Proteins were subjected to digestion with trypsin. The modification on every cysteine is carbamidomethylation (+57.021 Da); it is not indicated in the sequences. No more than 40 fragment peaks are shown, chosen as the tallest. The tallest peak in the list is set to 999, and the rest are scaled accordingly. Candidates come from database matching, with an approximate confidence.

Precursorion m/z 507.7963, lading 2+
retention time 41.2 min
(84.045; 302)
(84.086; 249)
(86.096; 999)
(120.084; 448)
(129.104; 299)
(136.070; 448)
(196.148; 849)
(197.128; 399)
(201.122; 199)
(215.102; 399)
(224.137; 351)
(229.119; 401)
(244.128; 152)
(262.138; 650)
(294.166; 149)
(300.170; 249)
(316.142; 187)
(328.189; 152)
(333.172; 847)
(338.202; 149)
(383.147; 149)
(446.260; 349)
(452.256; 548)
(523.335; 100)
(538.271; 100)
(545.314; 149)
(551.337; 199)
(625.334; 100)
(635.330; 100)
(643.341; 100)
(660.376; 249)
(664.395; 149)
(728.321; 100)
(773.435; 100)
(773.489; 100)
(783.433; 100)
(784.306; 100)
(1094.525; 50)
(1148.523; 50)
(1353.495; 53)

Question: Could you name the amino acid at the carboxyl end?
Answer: It is lysine (K).

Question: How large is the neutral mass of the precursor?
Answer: Applying (m/z − 1.00728) × 2 yields 1013.578 Da.

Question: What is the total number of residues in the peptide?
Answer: The peptide has 9 residues.

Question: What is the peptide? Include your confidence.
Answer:
1) VEQLVLADK	0.99

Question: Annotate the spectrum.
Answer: 262.138 is y2, 333.172 is y3, 446.260 is y4, 545.314 is y5, 229.119 is b2, 129.104 is y1-18, 244.128 is y2-18, 316.142 is y3-17, 452.256 is b4-18, 551.337 is b5-18, 664.395 is b6-18, 201.122 is a2, 84.045 is imm E-18, 86.096 is imm L/I

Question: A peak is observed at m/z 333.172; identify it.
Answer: That peak, m/z 333.172, is y3: the last 3 residues (ADK), charge 1+.

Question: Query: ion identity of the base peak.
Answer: Peak m/z 86.096 -> imm L/I: the immonium ion of leucine or isoleucine.